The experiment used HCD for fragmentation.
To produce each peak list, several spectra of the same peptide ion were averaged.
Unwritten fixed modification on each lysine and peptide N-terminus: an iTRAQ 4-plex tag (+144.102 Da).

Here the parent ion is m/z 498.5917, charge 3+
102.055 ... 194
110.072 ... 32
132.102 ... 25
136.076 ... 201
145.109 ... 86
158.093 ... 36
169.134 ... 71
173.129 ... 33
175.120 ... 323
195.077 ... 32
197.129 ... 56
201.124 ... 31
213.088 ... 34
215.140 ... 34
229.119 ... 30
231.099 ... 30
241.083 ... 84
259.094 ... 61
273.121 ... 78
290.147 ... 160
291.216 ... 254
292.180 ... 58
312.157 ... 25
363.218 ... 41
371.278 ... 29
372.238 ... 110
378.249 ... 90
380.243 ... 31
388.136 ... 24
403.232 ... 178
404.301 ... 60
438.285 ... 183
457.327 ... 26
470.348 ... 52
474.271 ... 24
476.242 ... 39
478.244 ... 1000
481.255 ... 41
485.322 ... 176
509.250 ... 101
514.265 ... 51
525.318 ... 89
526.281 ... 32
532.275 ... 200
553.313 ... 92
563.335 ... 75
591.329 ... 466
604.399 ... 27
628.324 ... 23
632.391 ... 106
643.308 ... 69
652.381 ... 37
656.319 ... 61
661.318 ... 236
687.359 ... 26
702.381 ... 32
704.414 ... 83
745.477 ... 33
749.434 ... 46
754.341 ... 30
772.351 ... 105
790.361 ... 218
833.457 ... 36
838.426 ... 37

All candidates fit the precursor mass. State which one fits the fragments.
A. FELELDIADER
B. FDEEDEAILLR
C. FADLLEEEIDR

Choice C (FADLLEEEIDR). Matches (b and y ions) = 2 for A, 2 for B and 12 for C.

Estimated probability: 0.99
Assignments: [(478.244, "b3"), (591.329, "b4"), (175.120, "y1"), (661.318, "y5"), (790.361, "y6"), (532.275, "y4"), (102.055, "Imm-E"), (403.232, "y3"), (290.147, "y2"), (772.351, "y6-H2O"), (145.109, "whole tag"), (241.083, "internal EE-H2O"), (704.414, "b5"), (273.121, "y2-NH3"), (563.335, "a4"), (643.308, "y5-H2O"), (259.094, "internal EE"), (292.180, "b1"), (514.265, "y4-H2O"), (363.218, "b2"), (158.093, "y1-NH3"), (833.457, "b6"), (201.124, "internal DL-CO"), (229.119, "internal DL"), (231.099, "internal EE-CO"), (388.136, "internal EEE")]